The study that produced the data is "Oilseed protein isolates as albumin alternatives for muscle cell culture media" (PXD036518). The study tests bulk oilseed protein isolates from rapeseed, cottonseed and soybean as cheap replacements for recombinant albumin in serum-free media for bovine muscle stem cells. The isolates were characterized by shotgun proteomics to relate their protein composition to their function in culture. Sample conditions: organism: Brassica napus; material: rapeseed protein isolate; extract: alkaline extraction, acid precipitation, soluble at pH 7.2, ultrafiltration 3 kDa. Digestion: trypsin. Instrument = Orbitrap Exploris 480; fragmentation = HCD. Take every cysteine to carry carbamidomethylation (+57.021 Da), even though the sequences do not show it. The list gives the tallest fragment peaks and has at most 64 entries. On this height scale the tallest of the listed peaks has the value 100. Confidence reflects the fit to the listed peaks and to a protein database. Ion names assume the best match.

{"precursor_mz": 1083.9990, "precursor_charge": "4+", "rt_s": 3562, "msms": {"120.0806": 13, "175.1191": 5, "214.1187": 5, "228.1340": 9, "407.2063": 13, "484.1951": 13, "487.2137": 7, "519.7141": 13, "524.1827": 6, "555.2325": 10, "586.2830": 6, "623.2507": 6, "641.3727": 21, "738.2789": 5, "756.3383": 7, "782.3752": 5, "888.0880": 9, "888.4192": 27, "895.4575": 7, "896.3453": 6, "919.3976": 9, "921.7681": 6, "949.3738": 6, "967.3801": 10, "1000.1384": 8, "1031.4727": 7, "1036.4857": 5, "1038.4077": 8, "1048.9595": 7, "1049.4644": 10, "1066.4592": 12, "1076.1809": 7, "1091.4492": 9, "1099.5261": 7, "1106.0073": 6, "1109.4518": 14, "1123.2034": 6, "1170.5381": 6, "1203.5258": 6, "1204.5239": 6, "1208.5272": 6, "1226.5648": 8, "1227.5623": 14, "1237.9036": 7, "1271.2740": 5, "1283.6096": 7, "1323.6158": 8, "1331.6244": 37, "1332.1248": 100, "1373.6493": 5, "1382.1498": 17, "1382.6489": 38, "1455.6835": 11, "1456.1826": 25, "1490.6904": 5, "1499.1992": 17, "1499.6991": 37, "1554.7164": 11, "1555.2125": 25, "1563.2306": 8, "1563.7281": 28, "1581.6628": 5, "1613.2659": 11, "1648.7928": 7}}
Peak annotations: 120.0806 Imm-F | 175.1191 y1+ | 214.1187 int AAA | 407.2063 y3+ | 524.1827 b5+ | 623.2507 b6+ | 738.2789 b7+ | 756.3383 y6+ | 888.0880 y21+++ | 888.4192 y21+++ M+1 | 896.3453 b9+ | 919.3976 y7+ | 921.7681 y22+++ | 949.3738 b10-H2O+ | 967.3801 b10+ | 1048.9595 y16++ | 1049.4644 y16++ M+1 | 1066.4592 y8+ | 1091.4492 b12-H2O+ | 1109.4518 b12+ | 1203.5258 y9+ | 1204.5239 y9+ M+1 | 1208.5272 b13+ | 1226.5648 y19++ | 1331.6244 y21++ | 1332.1248 y21++ M+1 | 1373.6493 y22-NH3++ | 1382.1498 y22++ | 1382.6489 y22++ M+1 | 1455.6835 y23++ | 1456.1826 y23++ M+1 | 1490.6904 y24-NH3++ | 1499.1992 y24++ | 1499.6991 y24++ M+1 | 1554.7164 y25-NH3++ | 1555.2125 y25-NH3++ M+1 | 1563.2306 y25++ | 1581.6628 y12+
Ranked matches:
* M(+15.99)GTSMVDSAAAAVQSFTPINQIHQHLCAFHFYAYDMTR (confidence 85%)
* MGTSM(+15.99)VDSAAAAVQSFTPINQIHQHLCAFHFYAYDMTR (confidence 15%)
Positional isomers that this scan does not fully resolve.
Mods: oxidation on M1; Calculated mass: 4331.9649 Da; Mass error: +0.5 ppm; Share of listed intensity explained: 70%; Cleavages seen: 20 of 37; Observed mass: 4331.967 Da; Residues whose order the peaks leave open: M1-M5, S8-A9, P18-I19, N20-I22, H23-L26, C27-F29, A33-D35, M36-T37